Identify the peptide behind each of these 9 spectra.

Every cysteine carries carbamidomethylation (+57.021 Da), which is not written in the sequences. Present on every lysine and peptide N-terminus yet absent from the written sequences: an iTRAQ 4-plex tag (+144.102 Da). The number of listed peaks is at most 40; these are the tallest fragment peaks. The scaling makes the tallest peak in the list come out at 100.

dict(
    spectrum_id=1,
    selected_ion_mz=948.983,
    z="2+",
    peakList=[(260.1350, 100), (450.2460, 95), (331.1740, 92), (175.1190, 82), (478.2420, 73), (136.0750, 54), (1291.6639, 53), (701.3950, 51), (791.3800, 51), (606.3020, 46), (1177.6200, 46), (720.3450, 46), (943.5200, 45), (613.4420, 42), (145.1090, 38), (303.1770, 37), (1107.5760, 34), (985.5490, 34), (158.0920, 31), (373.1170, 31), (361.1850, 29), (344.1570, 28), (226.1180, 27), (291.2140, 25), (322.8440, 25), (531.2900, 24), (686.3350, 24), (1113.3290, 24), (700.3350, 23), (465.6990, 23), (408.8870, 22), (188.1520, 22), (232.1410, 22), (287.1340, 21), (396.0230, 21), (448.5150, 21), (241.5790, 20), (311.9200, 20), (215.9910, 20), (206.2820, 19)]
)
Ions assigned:
ion	m/z
y1	175.1190
y3	361.1850
y5	531.2900
y7	701.3950
y9	943.5200
y11	1177.6200
y12	1291.6639
b1	260.1350
b2	331.1740
b3	478.2420
b4	606.3020
b5	720.3450
b6	791.3800
y1-NH3	158.0920
y2-NH3	287.1340
y3-NH3	344.1570
a1	232.1410
a2	303.1770
a3	450.2460
immonium Y	136.0750
whole tag	145.1090
Best hit: DAFQNAYLELGGLGER - very high

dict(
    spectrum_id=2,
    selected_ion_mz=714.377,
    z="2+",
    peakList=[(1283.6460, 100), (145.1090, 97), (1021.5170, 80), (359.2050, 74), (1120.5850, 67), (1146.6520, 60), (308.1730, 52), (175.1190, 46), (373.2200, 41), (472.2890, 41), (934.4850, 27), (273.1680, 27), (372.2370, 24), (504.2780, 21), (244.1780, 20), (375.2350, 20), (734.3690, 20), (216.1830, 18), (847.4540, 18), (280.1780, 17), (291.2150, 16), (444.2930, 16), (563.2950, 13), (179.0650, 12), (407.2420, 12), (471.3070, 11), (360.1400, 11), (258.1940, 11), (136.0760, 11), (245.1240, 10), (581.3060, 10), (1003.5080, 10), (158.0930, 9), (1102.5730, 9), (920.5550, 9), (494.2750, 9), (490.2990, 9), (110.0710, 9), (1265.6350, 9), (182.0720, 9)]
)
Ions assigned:
ion	m/z
y1	175.1190
y3	375.2350
y4	504.2780
y6	734.3690
y7	847.4540
y8	934.4850
y9	1021.5170
y10	1120.5850
b1	308.1730
b2	407.2420
b3	494.2750
b4	581.3060
y1-NH3	158.0930
y2-NH3	245.1240
y9-H2O	1003.5080
y10-H2O	1102.5730
b4-H2O	563.2950
a1	280.1780
TEE internal	360.1400
immonium Y	136.0760
whole tag	145.1090
Best hit: YVSSLTEEISR - very high

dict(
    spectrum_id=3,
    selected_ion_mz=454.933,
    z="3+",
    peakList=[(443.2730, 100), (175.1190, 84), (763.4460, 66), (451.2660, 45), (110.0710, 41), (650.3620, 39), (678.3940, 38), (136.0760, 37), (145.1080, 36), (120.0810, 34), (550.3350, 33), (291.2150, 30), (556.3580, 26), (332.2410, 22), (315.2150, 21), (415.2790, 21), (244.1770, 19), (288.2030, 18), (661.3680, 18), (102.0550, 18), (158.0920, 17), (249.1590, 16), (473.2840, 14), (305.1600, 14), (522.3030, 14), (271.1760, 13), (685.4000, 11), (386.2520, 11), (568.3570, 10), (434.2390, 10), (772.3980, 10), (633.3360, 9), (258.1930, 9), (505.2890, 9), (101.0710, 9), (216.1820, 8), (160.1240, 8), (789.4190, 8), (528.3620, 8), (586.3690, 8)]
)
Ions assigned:
ion	m/z
y1	175.1190
y2	288.2030
y3	451.2660
y4	550.3350
y5	678.3940
b1	244.1770
b2	315.2150
b3	443.2730
b4	556.3580
b5	685.4000
y1-NH3	158.0920
y2-NH3	271.1760
y3-NH3	434.2390
y5-NH3	661.3680
y6-H2O	789.4190
a1	216.1820
a3	415.2790
a4	528.3620
immonium Q	101.0710
immonium E	102.0550
immonium Y	136.0760
whole tag	145.1080
Best hit: VAQLEQVYIR - very high

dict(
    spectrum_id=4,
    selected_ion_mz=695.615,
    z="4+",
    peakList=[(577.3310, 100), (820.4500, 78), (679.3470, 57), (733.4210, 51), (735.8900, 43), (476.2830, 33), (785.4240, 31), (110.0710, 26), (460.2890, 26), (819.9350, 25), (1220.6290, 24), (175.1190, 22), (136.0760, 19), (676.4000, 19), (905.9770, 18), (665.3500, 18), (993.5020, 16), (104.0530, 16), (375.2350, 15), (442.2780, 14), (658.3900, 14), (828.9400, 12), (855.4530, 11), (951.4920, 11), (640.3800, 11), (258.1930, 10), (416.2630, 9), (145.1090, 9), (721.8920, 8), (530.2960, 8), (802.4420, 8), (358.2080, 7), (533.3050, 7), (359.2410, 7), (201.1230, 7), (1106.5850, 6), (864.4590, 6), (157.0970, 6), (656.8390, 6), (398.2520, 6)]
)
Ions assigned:
ion	m/z
y1	175.1190
y3	375.2350
y4	476.2830
y5	577.3310
y6	676.4000
y7	733.4210
y8	820.4500
y9	951.4920
b1	258.1930
b2	359.2410
b3	460.2890
b5	658.3900
b8	993.5020
b9	1106.5850
b10	1220.6290
b11++	679.3470
b12++	735.8900
b13++	785.4240
b14++	828.9400
b15++	864.4590
y3-NH3	358.2080
y8-H2O	802.4420
b3-H2O	442.2780
b5-H2O	640.3800
b14-H2O++	819.9350
b15-H2O++	855.4530
b16-H2O++	905.9770
GV internal	157.0970
VT internal	201.1230
immonium M	104.0530
immonium H	110.0710
immonium Y	136.0760
whole tag	145.1090
Best hit: LTTPTYGDLNHLVSATMSGVTTSLR - very high

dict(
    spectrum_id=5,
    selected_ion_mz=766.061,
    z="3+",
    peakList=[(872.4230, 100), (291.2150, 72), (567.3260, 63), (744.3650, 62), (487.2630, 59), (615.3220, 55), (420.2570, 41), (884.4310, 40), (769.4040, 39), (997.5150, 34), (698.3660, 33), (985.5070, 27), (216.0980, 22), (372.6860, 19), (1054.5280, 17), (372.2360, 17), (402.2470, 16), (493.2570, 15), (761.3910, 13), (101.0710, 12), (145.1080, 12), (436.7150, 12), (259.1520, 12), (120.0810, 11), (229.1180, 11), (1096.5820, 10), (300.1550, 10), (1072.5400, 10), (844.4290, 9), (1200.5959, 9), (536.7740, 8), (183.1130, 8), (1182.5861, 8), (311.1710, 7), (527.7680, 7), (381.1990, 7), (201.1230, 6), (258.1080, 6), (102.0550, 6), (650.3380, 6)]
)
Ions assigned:
ion	m/z
y1	291.2150
y2	420.2570
y3	567.3260
y4	698.3660
y5	769.4040
y6	884.4310
y7	997.5150
y8	1096.5820
b1	259.1520
b2	372.2360
b3	487.2630
b4	615.3220
b5	744.3650
b6	872.4230
b7	985.5070
b8	1072.5400
b9	1200.5959
y2-H2O	402.2470
b8-H2O	1054.5280
b9-H2O	1182.5861
a6	844.4290
LS-H2O internal	183.1130
LS internal	201.1230
SQ internal	216.0980
LD internal	229.1180
QE internal	258.1080
LDA internal	300.1550
immonium Q	101.0710
immonium E	102.0550
immonium F	120.0810
whole tag	145.1080
Best hit: NLDQEQLSQVLDAMFEK - very high

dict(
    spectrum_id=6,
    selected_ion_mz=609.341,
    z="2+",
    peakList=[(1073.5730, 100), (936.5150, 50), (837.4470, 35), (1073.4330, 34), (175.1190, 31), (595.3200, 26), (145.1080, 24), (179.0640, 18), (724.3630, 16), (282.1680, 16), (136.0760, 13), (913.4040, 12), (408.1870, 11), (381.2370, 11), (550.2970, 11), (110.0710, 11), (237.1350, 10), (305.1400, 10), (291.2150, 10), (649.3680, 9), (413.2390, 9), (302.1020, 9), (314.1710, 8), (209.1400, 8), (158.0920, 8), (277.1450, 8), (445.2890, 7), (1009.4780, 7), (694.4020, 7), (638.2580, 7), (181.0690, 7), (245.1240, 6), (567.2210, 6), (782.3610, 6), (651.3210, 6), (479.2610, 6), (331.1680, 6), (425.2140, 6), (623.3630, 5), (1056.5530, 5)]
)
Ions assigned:
ion	m/z
y1	175.1190
y3	425.2140
y5	595.3200
y6	724.3630
y7	837.4470
y8	936.5150
b1	282.1680
b2	381.2370
b4	623.3630
b5	694.4020
y1-NH3	158.0920
y2-NH3	245.1240
y3-NH3	408.1870
IEA internal	314.1710
VIEA internal	413.2390
immonium H	110.0710
immonium Y	136.0760
whole tag	145.1080
Best hit: HVIEAVYSR - very high

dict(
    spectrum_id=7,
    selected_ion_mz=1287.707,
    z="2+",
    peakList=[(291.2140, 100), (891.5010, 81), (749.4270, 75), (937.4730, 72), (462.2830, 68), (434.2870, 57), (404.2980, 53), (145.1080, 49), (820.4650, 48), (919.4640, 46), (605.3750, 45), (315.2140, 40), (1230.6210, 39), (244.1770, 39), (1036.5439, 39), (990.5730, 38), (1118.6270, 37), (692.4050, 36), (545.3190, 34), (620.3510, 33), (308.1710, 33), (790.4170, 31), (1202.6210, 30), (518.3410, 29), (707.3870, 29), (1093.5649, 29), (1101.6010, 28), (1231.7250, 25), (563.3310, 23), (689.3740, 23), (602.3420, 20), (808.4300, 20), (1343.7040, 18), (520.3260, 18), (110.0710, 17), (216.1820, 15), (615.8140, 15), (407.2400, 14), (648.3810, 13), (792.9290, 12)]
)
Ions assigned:
ion	m/z
y1	291.2140
y2	404.2980
y3	518.3410
y4	605.3750
y5	692.4050
y6	749.4270
y7	820.4650
y8	891.5010
y9	990.5730
y10	1118.6270
b1	244.1770
b2	315.2140
b3	462.2830
b4	563.3310
b5	620.3510
b6	707.3870
b7	808.4300
b8	937.4730
b9	1036.5439
b10	1093.5649
b11	1230.6210
b11++	615.8140
b12	1343.7040
b14++	792.9290
y10-NH3	1101.6010
b4-H2O	545.3190
b5-H2O	602.3420
b6-H2O	689.3740
b7-H2O	790.4170
b8-H2O	919.4640
a1	216.1820
a3	434.2870
a11	1202.6210
GHL internal	308.1710
VGHL internal	407.2400
immonium H	110.0710
whole tag	145.1080
Best hit: VAFTGSTEVGHLIQVAAGSSNLK - very high

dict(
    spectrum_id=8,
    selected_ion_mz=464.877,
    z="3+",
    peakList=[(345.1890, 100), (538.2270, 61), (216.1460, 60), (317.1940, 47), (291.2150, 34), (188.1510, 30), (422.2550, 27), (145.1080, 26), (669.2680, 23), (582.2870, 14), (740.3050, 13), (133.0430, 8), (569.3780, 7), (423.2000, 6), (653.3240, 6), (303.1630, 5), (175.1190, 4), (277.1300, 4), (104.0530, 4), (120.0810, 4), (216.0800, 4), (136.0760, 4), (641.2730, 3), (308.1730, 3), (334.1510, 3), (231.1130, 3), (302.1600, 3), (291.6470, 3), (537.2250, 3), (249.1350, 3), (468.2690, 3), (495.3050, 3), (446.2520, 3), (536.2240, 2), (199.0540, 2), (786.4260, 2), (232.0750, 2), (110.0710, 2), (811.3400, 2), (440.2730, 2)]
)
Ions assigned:
ion	m/z
y1	291.2150
y2	422.2550
y3	582.2870
y3++	291.6470
y4	653.3240
b1	308.1730
b2	423.2000
b3	538.2270
b4	669.2680
b5	740.3050
b6	811.3400
a4	641.2730
immonium M	104.0530
immonium C(cam)	133.0430
immonium Y	136.0760
whole tag	145.1080
Best hit: YDDMAACMK - very high

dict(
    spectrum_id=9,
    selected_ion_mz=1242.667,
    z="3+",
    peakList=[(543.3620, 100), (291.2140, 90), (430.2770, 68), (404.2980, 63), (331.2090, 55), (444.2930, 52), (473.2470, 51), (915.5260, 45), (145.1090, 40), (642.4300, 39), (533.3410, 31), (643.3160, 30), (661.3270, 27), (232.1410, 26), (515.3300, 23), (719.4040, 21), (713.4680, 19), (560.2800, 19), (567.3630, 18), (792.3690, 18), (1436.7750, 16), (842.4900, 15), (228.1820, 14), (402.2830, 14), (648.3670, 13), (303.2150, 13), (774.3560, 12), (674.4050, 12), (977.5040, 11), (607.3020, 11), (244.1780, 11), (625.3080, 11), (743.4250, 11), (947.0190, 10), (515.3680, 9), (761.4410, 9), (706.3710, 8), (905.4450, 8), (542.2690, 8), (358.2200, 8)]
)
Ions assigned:
ion	m/z
y1	291.2140
y2	404.2980
y3	533.3410
y4	648.3670
y5	719.4040
y7	915.5260
b1	232.1410
b2	331.2090
b3	430.2770
b4	543.3620
b5	674.4050
b12	1436.7750
y3-H2O	515.3300
b6-H2O	743.4250
a2	303.2150
a3	402.2830
a4	515.3680
whole tag	145.1090
Best hit: SVVLMSHLGRPDGIPMPDKYSLEPVADELK - high

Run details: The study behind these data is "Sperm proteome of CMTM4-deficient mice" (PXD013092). Sample: Mus musculus. Recorded for this sample: material: sperm; itraq mix: Cmtm4 knockout and wild type. The sample was digested using trypsin. MS/MS acquired on Q Exactive.